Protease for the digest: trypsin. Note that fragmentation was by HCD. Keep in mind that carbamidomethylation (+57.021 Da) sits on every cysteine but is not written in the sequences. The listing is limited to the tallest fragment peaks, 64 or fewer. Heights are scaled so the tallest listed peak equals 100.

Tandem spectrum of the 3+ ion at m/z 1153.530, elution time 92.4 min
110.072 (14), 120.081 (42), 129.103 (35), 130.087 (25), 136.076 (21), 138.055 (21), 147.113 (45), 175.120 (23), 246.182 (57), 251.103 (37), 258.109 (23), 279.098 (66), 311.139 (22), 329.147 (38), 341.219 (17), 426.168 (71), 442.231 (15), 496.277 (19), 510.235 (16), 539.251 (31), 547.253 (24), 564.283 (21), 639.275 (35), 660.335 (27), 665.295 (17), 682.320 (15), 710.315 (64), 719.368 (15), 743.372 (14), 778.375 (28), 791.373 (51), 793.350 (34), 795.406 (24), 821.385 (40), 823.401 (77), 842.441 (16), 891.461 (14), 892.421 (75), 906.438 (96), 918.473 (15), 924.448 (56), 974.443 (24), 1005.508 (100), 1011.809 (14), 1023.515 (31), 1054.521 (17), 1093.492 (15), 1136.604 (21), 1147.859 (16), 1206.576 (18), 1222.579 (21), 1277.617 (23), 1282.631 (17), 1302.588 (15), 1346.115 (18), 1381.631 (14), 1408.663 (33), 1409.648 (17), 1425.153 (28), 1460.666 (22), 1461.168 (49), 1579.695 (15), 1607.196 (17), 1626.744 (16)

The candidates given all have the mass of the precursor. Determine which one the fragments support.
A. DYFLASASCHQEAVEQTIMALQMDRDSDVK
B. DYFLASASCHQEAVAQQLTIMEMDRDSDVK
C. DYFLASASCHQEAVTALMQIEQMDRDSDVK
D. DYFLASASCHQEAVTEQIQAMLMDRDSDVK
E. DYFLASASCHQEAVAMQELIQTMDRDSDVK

A

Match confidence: near certain
Fragment ions: 110.072 is imm(H) | 120.081 is imm(F) | 129.103 is y1-H2O | 130.087 is y1-NH3 | 136.076 is imm(Y) | 147.113 is y1 | 246.182 is y2 | 251.103 is a2 | 279.098 is b2 | 329.147 is internal QEA | 426.168 is b3 | 539.251 is b4 | 547.253 is y9^2 | 719.368 is y6 | 1011.809 is y27^3 | 1093.492 is y9 | 1147.859 is parent-NH3^3 | 1206.576 is y10 | 1222.579 is y21^2 | 1277.617 is y11 | 1302.588 is y22^2 | 1346.115 is y23^2 | 1381.631 is y24^2 | 1408.663 is y12 | 1425.153 is y25^2 | 1460.666 is y26^2 | 1461.168 is y26^2+i | 1579.695 is b14 | 1607.196 is b28^2